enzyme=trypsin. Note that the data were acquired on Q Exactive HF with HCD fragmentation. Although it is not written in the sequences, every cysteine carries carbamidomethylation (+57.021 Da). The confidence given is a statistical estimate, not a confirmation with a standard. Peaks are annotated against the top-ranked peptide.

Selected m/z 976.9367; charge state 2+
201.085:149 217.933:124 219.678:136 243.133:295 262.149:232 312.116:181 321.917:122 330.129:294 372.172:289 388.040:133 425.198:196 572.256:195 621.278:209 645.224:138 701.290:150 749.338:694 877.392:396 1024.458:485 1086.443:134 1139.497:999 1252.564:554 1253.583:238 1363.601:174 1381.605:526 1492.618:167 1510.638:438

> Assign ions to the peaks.
262.149  y2+ +SR
621.278  y5+ +TEE
749.338  y7+ +GA
877.392  y8+ +Q
1024.458  y9+ +F
1139.497  y10+ +D
1252.564  y11+ +L
1381.605  y12+ +E
1510.638  y13+ +E
201.085  b2+ +EA
330.129  b3+ +E
572.256  b5+ +LE
701.290  b6+ +E
1363.601  y12-H2O+
1492.618  y13-H2O+
312.116  b3-H2O+
425.198  b4-H2O+
243.133  int(EL)
372.172  int(ELE)

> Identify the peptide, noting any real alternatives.
1. EAELEELDFQGATEESR 99%